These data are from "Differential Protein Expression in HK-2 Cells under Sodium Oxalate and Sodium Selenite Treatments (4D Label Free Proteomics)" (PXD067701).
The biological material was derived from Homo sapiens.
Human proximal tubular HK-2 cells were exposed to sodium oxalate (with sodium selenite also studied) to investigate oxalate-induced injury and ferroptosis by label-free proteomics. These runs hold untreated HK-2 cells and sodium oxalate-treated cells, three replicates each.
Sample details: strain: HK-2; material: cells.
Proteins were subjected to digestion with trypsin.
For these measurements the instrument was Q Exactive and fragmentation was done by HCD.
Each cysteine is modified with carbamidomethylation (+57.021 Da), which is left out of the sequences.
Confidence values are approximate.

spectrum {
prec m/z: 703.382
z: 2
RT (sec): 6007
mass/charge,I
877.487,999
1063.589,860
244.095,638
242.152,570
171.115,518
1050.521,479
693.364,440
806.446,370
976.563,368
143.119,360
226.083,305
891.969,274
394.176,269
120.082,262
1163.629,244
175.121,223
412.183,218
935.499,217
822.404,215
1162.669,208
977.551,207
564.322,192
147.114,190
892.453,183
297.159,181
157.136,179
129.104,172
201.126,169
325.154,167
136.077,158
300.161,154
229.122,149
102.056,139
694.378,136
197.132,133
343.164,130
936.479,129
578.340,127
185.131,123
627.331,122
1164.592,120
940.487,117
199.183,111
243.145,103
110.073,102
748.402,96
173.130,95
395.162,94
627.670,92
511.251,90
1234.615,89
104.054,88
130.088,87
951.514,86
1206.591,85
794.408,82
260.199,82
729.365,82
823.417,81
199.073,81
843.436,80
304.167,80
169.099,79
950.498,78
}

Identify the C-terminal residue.
Arginine [R].

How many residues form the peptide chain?
Length: 12 residues.

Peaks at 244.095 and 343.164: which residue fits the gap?
That is a gap of 99.069, so it matches valine (V) (residue mass 99.068).

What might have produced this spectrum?
ENVSVALEFLER [very high]

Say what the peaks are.
175.121 -> y1; 304.167 -> y2; 564.322 -> y4; 693.364 -> y5; 806.446 -> y6; 877.487 -> y7; 976.563 -> y8; 1063.589 -> y9; 1162.669 -> y10; 244.095 -> b2; 343.164 -> b3; 226.083 -> b2-H2O; 325.154 -> b3-H2O; 412.183 -> b4-H2O; 511.251 -> b5-H2O; 102.056 -> a1; 694.378 -> p-H2O^2; 143.119 -> internal VA-CO; 157.136 -> internal AL-CO; 171.115 -> internal VA; 185.131 -> internal AL; 120.082 -> imm F